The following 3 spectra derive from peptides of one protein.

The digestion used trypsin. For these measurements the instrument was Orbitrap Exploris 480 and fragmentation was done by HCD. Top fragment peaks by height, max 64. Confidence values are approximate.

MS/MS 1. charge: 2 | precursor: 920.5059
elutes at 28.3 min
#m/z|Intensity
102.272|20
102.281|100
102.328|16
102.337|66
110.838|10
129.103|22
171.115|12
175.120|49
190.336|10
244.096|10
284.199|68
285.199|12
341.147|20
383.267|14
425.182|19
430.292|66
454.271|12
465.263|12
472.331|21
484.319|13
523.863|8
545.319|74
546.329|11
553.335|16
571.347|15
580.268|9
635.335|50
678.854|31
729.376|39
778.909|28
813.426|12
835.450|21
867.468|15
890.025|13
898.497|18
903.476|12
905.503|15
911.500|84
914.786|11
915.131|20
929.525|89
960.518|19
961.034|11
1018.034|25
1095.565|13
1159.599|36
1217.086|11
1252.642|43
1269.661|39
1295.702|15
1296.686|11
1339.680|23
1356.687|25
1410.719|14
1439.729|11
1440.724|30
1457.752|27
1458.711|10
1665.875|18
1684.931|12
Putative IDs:
1. GLIVTSPQDVAVDDVRR [0.99]
Peak labels:
171.115,b2+
175.120,y1+
244.096,internal-QD
284.199,b3+
341.147,internal-PQD
383.267,b4+
430.292,y3+
465.263,y8++
484.319,b5+
545.319,y4+
553.335,b6-H2O+
571.347,b6+
635.335,y11++
678.854,y12++
729.376,y13++
778.909,y14++
813.426,y7-NH3+
835.450,y15++
911.500,b9+
929.525,y8+
1252.642,y11-NH3+
1269.661,y11+
1295.702,b13+
1339.680,y12-NH3+
1356.687,y12+
1410.719,b14+
1439.729,y13-H2O+
1440.724,y13-NH3+
1457.752,y13+
1665.875,b16+

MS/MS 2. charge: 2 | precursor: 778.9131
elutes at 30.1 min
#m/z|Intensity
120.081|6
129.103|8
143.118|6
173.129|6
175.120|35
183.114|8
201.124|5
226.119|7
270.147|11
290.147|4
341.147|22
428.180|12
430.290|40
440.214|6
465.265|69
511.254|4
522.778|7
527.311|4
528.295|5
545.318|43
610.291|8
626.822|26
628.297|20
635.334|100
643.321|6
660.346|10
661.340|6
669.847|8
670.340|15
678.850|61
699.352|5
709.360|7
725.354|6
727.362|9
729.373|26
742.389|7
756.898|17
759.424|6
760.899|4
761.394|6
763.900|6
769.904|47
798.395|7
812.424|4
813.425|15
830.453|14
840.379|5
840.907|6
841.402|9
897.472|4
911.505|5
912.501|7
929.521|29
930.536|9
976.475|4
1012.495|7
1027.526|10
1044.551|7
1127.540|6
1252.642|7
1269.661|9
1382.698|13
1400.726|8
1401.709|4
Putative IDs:
1. VTSPQDVAVDDVRR [0.99]
Peak labels:
173.129,a2+
175.120,y1+
183.114,b2-H2O+
201.124,b2+
226.119,internal-PQ
270.147,b3-H2O+
341.147,internal-PQD
428.180,internal-SPQD
430.290,y3+
440.214,internal-PQDV
465.265,y8++
511.254,internal-PQDVA
522.778,y9++
527.311,y4-H2O+
528.295,y4-NH3+
545.318,y4+
610.291,b6-H2O+
626.822,y11-NH3++
628.297,b6+
635.334,y11++
643.321,y5-NH3+
660.346,y5+
669.847,y12-H2O++
670.340,y12-NH3++
678.850,y12++
709.360,b7-H2O+
727.362,b7+
729.373,y13++
742.389,y6-NH3+
769.904,precursor-H2O++
813.425,y7-NH3+
830.453,y7+
897.472,b9+
911.505,y8-H2O+
912.501,y8-NH3+
929.521,y8+
1012.495,b10+
1027.526,y9-NH3+
1044.551,y9+
1252.642,y11-NH3+
1269.661,y11+
1382.698,b13+

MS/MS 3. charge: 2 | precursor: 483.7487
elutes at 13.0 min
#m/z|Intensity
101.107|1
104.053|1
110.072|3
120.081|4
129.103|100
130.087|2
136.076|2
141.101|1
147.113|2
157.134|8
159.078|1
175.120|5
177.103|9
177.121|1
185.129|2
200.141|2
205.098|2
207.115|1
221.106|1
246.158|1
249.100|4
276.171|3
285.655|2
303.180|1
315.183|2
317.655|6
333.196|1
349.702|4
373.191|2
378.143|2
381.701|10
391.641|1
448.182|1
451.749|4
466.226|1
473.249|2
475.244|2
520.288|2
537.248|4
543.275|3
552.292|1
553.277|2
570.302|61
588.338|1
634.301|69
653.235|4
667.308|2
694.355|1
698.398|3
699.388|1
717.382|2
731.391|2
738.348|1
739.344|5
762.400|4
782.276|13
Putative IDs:
1. GFKPGM[Oxidation]SAR [0.95]
Peak labels:
101.107,imm(K)
104.053,imm(M)
120.081,imm(F)
175.120,y1+
177.103,a2+
205.098,b2+
207.115,b4-NH3++
246.158,y2+
315.183,b3-H2O+
317.655,b6++
333.196,b3+
349.702,y7-CH4SO++
373.191,y7-NH3++
381.701,y7++
451.749,precursor-CH4SO++
473.249,y5-CH4SO+
537.248,y5+
570.302,y6-CH4SO+
634.301,b6+
698.398,y7-CH4SO+
762.400,y7+

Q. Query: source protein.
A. Iron-sulfur cluster carrier protein (C3Y92_04265, A0A4P6HIV9, Solidesulfovibrio carbinolicus).

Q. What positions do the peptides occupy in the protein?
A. GFKPGMSAR (78-86), GLIVTSPQDVAVDDVRR (164-180), VTSPQDVAVDDVRR (167-180).

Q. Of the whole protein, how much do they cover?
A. In residues: 26 of 292, or 9%.